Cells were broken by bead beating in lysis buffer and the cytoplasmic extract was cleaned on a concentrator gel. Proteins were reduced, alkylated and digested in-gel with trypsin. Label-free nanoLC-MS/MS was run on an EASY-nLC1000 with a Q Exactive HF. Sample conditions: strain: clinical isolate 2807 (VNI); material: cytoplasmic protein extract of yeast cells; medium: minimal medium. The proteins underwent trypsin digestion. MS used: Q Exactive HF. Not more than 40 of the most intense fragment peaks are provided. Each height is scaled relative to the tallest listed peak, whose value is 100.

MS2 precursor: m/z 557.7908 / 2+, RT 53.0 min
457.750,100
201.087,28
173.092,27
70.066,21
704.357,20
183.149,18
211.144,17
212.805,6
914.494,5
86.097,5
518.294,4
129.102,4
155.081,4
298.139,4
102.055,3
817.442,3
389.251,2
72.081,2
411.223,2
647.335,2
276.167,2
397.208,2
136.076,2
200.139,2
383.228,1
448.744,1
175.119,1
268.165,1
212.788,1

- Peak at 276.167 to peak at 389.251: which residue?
  The gap is 113.084, which matches leucine or isoleucine (L/I), residue mass 113.084.

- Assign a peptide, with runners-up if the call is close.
  AEPLGEELTR 99%

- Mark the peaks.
  imm P 70.066
imm L/I 86.097
imm E 102.055
a2 173.092
y1 175.119
internal PL-CO 183.149
b2 201.087
internal PL 211.144
internal PLG 268.165
y2 276.167
b3 298.139
a4 383.228
y3 389.251
internal EPLG 397.208
b4 411.223
y8-H2O++ 448.744
y8++ 457.750
y4 518.294
y5 647.335
y6 704.357
y7 817.442
y8 914.494

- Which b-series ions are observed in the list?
  b2, b3 and b4.

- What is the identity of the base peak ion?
  Peak at m/z 457.750, assigned y8++: the last 8 residues (PLGEELTR), charge 2+.

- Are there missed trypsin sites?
  No missed cleavages.

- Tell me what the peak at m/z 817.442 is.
  m/z: 817.442 | Ion: y7 | Description: the last 7 residues (LGEELTR), charge 1+